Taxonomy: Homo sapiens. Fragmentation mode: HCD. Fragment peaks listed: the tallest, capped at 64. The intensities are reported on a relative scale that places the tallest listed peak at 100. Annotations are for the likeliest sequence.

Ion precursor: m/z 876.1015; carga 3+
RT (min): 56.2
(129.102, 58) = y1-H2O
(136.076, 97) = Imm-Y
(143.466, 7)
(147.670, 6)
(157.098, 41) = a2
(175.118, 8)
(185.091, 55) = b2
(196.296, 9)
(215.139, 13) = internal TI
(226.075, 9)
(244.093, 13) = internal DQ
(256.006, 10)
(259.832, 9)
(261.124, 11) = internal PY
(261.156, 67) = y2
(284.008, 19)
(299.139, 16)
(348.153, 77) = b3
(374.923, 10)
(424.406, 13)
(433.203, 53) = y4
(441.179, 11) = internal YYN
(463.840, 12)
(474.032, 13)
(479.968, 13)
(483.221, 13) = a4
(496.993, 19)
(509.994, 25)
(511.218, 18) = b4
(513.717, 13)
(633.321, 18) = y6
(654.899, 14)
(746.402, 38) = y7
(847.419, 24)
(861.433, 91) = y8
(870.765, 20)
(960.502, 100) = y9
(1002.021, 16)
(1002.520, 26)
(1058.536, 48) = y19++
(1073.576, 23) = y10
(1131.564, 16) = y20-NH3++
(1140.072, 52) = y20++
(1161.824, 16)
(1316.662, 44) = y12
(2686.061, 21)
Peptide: SPYYNTIDDLKDQIVDLTVGN(deam)NK
Estimated confidence: 95%
Not ruled out: none in contention
Modified residues: deamidation on N21 | Calculated mass: 2625.2810 Da | Error: +0.6 ppm | Bond coverage: 11 of 22 | Organism: Homo sapiens | Residues the ladder does not order: S1-P2, N5-K11, D12-Q13, T18-V19, G20-N21, N22-K23